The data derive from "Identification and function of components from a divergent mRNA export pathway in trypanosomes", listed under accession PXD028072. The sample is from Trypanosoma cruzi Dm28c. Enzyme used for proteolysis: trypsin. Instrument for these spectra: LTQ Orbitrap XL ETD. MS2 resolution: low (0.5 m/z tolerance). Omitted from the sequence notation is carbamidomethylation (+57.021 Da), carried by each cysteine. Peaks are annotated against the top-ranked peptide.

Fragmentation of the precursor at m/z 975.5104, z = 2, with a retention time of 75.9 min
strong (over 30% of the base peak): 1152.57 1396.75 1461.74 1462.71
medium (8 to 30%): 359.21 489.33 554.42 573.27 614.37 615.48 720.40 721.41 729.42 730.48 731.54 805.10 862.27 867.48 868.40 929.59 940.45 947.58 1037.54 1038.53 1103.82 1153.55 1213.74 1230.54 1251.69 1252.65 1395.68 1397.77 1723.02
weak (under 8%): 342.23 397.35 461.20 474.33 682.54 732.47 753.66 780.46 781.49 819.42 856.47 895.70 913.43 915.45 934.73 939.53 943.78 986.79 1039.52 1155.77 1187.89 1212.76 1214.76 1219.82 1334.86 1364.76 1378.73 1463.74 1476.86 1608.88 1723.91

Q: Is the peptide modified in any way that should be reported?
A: No, none.

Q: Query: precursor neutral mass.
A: It comes to 1949.006 Da, via (m/z − 1.00728) × 2.

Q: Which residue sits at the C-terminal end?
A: R = arginine.

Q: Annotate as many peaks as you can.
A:
- 359.21: y3 +SPR
- 474.33: y4 +D
- 573.27: y5 +V
- 720.40: y6 +F
- 867.48: y7 +F
- 1037.54: y9 +GL
- 1152.57: y10 +D
- 1251.69: y11 +V
- 1364.76: y12 +L
- 1461.74: y13 +P
- 731.54: y13^2+
- 1608.88: y14 +F
- 805.10: y14^2+
- 1723.02: y15 +N
- 862.27: y15^2+
- 489.33: b4
- 913.43: b8
- 1230.54: b11 +GLF
- 1476.86: b13 +FV
- 780.46: b7-H2O
- 1212.76: b11-H2O
- 1213.74: b11-NH3
- 461.20: a4
- 721.41: y6 iso1
- 868.40: y7 iso1
- 1038.53: y9 iso1
- 1153.55: y10 iso1
- 1214.76: b11-NH3 iso1
- 1252.65: y11 iso1
- 1462.71: y13 iso1
- 1723.91: y15 iso1

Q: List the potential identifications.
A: {"VQNFPLVDGLFFVDSPR": 0.99}